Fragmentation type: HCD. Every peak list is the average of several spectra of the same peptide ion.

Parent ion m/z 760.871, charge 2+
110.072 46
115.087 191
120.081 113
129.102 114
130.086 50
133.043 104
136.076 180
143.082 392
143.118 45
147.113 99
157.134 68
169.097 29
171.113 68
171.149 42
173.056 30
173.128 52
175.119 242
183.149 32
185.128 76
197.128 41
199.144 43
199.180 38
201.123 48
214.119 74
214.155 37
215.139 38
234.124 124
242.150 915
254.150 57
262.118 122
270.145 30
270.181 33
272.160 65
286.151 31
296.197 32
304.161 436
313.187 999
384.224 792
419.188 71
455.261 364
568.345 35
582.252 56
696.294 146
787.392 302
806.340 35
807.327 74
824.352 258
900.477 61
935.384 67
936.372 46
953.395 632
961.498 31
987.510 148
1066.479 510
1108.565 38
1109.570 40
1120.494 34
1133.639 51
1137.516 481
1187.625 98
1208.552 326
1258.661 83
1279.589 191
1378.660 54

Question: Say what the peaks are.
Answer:
| m/z | ion |
|---|---|
| 175.119 | y1 +R |
| 304.161 | y2 +E |
| 419.188 | y3 +D |
| 582.252 | y4 +Y |
| 696.294 | y5 +N |
| 824.352 | y6 +Q |
| 953.395 | y7 +E |
| 1066.479 | y8 +I |
| 1137.516 | y9 +A |
| 1208.552 | y10 +A |
| 1279.589 | y11 +A |
| 1378.660 | y12 +V |
| 143.082 | b1 +(carb)-V |
| 242.150 | b2 +V |
| 313.187 | b3 +A |
| 384.224 | b4 +A |
| 455.261 | b5 +A |
| 568.345 | b6 +I |
| 286.151 | y2-18 |
| 806.340 | y6-18 |
| 807.327 | y6-17 |
| 935.384 | y7-18 |
| 936.372 | y7-17 |
| 1120.494 | y9-17 |
| 115.087 | a1 |
| 214.155 | a2 |
| 143.118 | internal VA-28 |
| 157.134 | internal AI-28 |
| 171.113 | internal VA |
| 185.128 | internal AI |
| 214.119 | internal AAA |
| 136.076 | imm Y |

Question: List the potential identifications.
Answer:
1. (carb)-VVAAAIEQNYDER (0.99)

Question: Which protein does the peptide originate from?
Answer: Proline--tRNA ligase (proS, P16659), residues 451 to 463.

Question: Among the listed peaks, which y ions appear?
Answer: y1, y2, y3, y4, y5, y6, y7, y8, y9, y10, y11 and y12.

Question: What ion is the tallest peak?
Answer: You are looking at b3 at m/z 313.187, which corresponds to the first 3 residues (VVA), charge 1+.

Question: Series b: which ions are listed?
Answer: b1, b2, b3, b4, b5 and b6.